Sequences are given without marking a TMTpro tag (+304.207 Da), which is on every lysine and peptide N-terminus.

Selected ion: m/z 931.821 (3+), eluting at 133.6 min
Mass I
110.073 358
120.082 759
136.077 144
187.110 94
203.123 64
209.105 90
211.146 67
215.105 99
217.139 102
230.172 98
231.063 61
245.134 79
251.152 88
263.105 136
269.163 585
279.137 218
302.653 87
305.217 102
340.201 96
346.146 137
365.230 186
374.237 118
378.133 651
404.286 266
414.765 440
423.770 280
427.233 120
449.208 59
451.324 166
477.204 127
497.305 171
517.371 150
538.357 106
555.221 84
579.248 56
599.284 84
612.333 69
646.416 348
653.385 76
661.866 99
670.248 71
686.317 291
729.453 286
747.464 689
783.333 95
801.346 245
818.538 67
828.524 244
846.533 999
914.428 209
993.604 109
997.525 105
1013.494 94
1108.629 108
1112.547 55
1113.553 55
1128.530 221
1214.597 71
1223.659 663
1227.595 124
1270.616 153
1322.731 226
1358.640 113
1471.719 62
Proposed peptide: VLETVFDDVIMVDVLDSGDSAHL 99%
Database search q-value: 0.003; Organism: Mus musculus; Observed mass: 2792.441 Da; Specificity: one end was not made by the enzyme
Peak labels: 269.163 = y2+, 340.201 = y3+, 427.233 = y4+, 599.284 = y6+, 686.317 = y7+, 801.346 = y8+, 914.428 = y9+, 1013.494 = y10+, 1128.530 = y11+, 1227.595 = y12+, 1358.640 = y13+, 1471.719 = y14+, 404.286 = b1+, 517.371 = b2+, 646.416 = b3+, 747.464 = b4+, 846.533 = b5+, 993.604 = b6+, 1108.629 = b7+, 1223.659 = b8+, 1322.731 = b9+, 251.152 = y2-H2O+, 783.333 = y8-H2O+, 729.453 = b4-H2O+, 828.524 = b5-H2O+, 818.538 = a5+, 187.110 = DV-CO internal, 209.105 = AH internal, 215.105 = DV internal, 217.139 = IM-CO internal, 231.063 = DD internal, 245.134 = IM internal, 263.105 = FD internal, 346.146 = MVD internal, 378.133 = FDD internal, 477.204 = VFDD internal, 110.073 = immonium H, 120.082 = immonium F, 305.217 = cleaved tag

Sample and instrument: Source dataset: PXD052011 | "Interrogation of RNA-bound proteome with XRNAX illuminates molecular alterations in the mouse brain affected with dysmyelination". The sample was sourced from Mus musculus. Trizol phase separation; XRNAX interphase extraction after 254 nm UV crosslinking, silica purification, RNase A; trypsin digestion, on-column TMT labelling, high-pH fractionation; nano-LC PepMap C18, Q Exactive HF-X, HCD, data-dependent acquisition. Sample conditions: material: whole brain. Proteins were digested with trypsin. The spectra come from Q Exactive HF-X, and fragmentation was by HCD.